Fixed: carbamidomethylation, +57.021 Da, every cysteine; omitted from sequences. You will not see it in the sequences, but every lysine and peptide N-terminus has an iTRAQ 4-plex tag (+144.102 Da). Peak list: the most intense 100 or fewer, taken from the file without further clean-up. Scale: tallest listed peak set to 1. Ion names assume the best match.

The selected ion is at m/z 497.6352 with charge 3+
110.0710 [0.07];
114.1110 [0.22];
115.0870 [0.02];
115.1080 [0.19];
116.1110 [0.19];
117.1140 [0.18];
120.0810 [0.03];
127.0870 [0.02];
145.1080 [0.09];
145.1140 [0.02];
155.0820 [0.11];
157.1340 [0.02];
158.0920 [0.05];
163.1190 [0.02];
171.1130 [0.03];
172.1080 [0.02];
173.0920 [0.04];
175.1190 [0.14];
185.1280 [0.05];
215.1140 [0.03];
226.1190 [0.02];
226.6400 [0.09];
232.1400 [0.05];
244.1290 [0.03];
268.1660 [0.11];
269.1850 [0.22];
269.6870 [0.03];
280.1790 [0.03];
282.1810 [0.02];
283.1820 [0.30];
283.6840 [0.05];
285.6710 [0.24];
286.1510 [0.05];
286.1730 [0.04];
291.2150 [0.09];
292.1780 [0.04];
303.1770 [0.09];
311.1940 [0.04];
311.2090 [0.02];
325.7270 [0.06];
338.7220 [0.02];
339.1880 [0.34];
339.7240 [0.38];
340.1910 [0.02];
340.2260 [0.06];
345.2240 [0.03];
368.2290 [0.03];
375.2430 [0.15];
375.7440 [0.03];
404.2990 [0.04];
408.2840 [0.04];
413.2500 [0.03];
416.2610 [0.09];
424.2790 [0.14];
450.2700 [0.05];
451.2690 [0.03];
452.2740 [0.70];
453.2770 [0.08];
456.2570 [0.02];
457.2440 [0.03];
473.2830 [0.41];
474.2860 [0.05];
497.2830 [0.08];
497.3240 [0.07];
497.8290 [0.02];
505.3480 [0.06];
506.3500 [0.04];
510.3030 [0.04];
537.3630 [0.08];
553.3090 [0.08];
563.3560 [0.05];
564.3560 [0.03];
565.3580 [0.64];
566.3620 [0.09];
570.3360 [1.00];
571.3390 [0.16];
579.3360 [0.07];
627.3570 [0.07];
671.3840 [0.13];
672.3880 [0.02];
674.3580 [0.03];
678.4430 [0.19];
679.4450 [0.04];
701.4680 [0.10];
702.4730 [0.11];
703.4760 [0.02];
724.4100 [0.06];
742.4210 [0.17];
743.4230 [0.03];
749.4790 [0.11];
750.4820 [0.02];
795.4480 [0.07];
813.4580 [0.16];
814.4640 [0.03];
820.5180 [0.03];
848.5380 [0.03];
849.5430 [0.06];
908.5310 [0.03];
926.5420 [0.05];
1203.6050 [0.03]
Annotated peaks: 110.0710 (Imm-H), 114.1110 (reporter), 115.1080 (reporter), 116.1110 (reporter), 117.1140 (reporter), 127.0870 (int. PG-CO), 145.1080 (tag ion), 155.0820 (int. PG), 157.1340 (int. LA-CO), 158.0920 (y1-NH3+), 171.1130 (int. GL), 173.0920 (int. AT), 175.1190 (y1+), 185.1280 (int. LA), 215.1140 (y2-NH3+), 226.1190 (int. AAT-H2O), 226.6400 (b3++), 232.1400 (y2+), 244.1290 (int. AAT), 268.1660 (int. PGL), 283.1820 (b4++), 283.6840 (b4++ isotope), 285.6710 (y6++), 286.1510 (y3-NH3+), 286.1730 (y6++ isotope), 303.1770 (y3+), 311.1940 (a2+), 339.1880 (b2+), 339.7240 (b5++), 340.1910 (b2+ isotope), 340.2260 (b5++ isotope), 375.2430 (b6++), 375.7440 (b6++ isotope), 416.2610 (y4+), 424.2790 (a3+), 452.2740 (b3+), 453.2770 (b3+ isotope), 456.2570 (y5-NH3+), 473.2830 (y5+), 474.2860 (y5+ isotope), 537.3630 (a4+), 553.3090 (y6-NH3+), 565.3580 (b4+), 566.3620 (b4+ isotope), 570.3360 (y6+), 571.3390 (y6+ isotope), 671.3840 (y7+), 672.3880 (y7+ isotope), 678.4430 (b5+), 679.4450 (b5+ isotope), 724.4100 (y8-H2O+), 742.4210 (y8+), 743.4230 (y8+ isotope), 749.4790 (b6+), 750.4820 (b6+ isotope), 795.4480 (y9-H2O+), 813.4580 (y9+), 814.4640 (y9+ isotope), 820.5180 (b7+), 908.5310 (y10-H2O+), 926.5420 (y10+)
Sequence: GHLLLAATPGLAGR (0.99)
Precursor mass error: -0.9 ppm
Bond coverage: 12 of 13
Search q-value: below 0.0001
Protein's organism: Mus musculus

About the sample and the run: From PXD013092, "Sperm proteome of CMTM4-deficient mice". Taxon: Mus musculus. Experimental condition: material: sperm; itraq mix: Cmtm4 knockout and wild type. The proteins underwent trypsin digestion. MS/MS acquired on Q Exactive.